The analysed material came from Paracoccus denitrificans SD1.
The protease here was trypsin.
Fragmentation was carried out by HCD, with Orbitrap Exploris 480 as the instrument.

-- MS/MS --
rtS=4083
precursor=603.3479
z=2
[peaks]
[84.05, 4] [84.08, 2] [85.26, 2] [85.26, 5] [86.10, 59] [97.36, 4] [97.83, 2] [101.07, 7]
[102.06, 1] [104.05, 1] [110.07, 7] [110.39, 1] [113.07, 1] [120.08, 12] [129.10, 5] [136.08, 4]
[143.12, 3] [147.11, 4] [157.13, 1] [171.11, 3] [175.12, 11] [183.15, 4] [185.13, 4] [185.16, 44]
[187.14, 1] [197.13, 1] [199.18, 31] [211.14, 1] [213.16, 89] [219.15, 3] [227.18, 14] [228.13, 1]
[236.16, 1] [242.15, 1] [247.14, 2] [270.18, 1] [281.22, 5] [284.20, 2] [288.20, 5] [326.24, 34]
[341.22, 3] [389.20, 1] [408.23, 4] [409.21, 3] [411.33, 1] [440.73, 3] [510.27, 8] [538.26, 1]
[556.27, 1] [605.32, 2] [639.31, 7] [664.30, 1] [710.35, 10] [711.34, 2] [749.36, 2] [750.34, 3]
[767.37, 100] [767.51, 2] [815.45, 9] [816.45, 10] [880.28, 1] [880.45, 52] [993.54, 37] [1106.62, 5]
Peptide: VLLIGAETFSR
Match confidence: high
Mods: none
Elemental formula: C55H92N14O16
Monoisotopic mass: 1204.6816 Da
Explained intensity: 82%
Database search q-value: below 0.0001
Protein: Beta-ketoacyl-[acyl-carrier-protein] synthase III (fabH, A1B364)
Position in protein: 135-145
Taxon: Paracoccus denitrificans
Precursor neutral mass: 1204.681 Da
Order taken from the database: F9-S10
Ions assigned: y1 (175.12); y3 (409.21); y4 (510.27); y5 (639.31); y6 (710.35); y7 (767.37); y8 (880.45); y8²⁺ (440.73); y9 (993.54); y10 (1106.62); b2 (213.16); b3 (326.24); y7-H2O (749.36); y7-NH3 (750.34); a2 (185.16); IG-CO internal (143.12); IG internal (171.11); LL-CO internal (199.18); LL internal (227.18); IGA internal (242.15); LIG internal (284.20); immonium E-H2O (84.05); immonium L/I (86.10); immonium E (102.06); immonium F (120.08)